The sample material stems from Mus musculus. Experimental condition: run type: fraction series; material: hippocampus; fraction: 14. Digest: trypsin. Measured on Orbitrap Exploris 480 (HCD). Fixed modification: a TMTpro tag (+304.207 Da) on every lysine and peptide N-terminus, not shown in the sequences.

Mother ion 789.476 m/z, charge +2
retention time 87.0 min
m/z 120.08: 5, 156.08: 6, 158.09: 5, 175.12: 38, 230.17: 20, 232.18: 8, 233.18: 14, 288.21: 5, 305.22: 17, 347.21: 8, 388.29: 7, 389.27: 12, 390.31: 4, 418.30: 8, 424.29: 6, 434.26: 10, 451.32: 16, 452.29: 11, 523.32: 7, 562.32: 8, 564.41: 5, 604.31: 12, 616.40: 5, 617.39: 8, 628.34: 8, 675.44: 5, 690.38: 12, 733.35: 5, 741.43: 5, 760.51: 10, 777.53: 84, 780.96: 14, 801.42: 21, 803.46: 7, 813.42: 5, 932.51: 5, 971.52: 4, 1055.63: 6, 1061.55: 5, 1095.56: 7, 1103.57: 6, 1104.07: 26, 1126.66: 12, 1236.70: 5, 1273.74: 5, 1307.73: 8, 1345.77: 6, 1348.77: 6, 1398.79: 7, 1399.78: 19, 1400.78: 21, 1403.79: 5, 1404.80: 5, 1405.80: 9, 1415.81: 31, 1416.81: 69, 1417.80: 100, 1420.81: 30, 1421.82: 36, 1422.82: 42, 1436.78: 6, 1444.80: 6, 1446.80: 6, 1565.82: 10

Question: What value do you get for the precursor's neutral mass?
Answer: 1576.937 Da, calculated as (m/z − 1.00728) × 2.

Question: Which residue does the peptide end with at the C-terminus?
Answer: Residue: arginine (R).

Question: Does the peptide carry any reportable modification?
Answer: Modifications to report: none.

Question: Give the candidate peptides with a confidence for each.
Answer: FAYDGLKR (confidence 0.98)

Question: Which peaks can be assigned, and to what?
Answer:
y1	175.12
y4	777.53
y4^2+	389.27
y6	1055.63
y7	1126.66
b1	452.29
b2	523.32
b4	801.42
b6	971.52
y1-17	158.09
y4-17	760.51
a1	424.29
precursor-17^2+	780.96
imm F	120.08
whole tag	305.22

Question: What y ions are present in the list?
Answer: y1, y4, y6 and y7.

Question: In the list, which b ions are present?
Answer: b1, b2, b4 and b6.